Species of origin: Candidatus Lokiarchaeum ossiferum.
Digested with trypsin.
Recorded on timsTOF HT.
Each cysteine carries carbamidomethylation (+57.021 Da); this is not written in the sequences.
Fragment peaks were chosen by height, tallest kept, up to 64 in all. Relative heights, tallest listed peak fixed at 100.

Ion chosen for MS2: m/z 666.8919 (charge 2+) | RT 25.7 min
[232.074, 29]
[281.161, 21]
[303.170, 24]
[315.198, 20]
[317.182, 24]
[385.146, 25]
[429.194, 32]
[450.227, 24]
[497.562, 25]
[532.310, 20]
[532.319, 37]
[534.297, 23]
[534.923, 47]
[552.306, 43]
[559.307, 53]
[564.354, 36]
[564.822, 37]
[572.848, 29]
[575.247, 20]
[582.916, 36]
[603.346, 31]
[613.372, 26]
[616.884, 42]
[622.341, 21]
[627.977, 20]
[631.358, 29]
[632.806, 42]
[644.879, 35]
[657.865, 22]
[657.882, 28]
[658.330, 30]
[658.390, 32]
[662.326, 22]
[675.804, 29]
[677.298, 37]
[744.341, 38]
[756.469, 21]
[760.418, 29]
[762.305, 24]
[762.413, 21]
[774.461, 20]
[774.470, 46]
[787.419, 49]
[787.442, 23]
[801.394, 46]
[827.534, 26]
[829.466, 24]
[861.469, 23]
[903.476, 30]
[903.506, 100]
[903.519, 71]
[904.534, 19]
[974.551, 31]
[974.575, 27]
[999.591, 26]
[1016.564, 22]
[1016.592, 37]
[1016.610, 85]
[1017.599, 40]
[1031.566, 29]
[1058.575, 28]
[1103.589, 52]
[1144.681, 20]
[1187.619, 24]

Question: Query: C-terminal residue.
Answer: The residue is lysine (K).

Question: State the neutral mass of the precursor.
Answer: 1331.769 Da, obtained as 2 × (m/z − 1.00728).

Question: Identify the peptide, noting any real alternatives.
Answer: TSKLEEVTGLKK (prob. 0.99)

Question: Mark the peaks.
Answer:
y7: 774.470
y8: 903.519
y9: 1016.592
y10: 1144.681
y10^2: 572.848
b3: 317.182
b5: 559.307
b7: 787.419
b10: 1058.575
y7-H2O: 756.469
y9-NH3: 999.591
precursor-H2O^2: 657.882
precursor-NH3^2: 658.390
y9+i: 1017.599
Likely interfering peptide: ACELTEEINKK, 2+, precursor 667.84. Ions: b2 232.074, b5 575.247, y6 760.418, y7 861.469, y8 974.551, y9 1103.589